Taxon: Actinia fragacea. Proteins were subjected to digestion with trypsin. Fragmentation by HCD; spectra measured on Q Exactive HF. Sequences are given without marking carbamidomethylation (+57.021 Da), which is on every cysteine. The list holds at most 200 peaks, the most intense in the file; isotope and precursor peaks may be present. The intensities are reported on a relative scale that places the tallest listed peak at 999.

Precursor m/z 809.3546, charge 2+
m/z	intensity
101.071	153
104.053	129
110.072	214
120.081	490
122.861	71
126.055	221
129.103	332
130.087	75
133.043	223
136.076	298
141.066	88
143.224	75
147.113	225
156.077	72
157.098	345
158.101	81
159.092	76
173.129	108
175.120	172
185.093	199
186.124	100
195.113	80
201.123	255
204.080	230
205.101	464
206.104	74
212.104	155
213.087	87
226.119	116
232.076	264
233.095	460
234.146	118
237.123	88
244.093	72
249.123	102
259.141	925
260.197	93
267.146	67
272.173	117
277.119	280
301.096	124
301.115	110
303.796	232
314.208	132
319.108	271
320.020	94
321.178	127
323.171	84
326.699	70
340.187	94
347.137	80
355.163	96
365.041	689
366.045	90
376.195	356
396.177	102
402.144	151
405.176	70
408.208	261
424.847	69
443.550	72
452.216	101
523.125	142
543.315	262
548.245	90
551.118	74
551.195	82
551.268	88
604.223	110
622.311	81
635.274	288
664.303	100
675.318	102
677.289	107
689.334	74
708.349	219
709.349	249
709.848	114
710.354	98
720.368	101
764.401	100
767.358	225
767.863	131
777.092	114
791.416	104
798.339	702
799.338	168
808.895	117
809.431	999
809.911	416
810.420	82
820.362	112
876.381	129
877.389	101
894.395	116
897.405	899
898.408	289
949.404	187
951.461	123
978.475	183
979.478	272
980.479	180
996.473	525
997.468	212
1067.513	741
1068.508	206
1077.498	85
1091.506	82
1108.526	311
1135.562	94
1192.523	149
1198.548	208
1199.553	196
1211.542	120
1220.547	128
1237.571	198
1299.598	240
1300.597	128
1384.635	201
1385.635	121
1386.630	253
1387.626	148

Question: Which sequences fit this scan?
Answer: CASTMAVVYSGDSGGR
P(correct): 0.99

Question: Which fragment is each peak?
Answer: y9 (897.41) | y11 (1067.51) | y8 (798.34) | y10 (996.47) | y4 (376.20) | imm Y (136.08) | y9 iso1 (898.41) | y7 (635.27) | b3 (319.11) | b2 (232.08) | y14 (1386.63) | y13 (1299.60) | a2 (204.08) | a1 (133.04) | y10 iso1 (997.47) | y12 (1198.55) | y11 iso1 (1068.51) | y12 iso1 (1199.55) | y10-H2O (978.48) | y1 (175.12) | y8 iso1 (799.34) | b4-H2O (402.14) | y14 iso1 (1387.63) | imm M (104.05) | y13 iso1 (1300.60) | b3-H2O (301.10) | b8 (820.36) | b6-H2O (604.22) | y6 (548.25) | b5 (551.20)

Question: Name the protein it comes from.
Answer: PC3-like endoprotease variant B (LOC116304938, A0A6P8ITN1, Actinia tenebrosa), residues 358 to 373.

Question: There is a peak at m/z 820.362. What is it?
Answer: m/z 820.362: b8, the first 8 residues (CASTMAVV), charge 1+.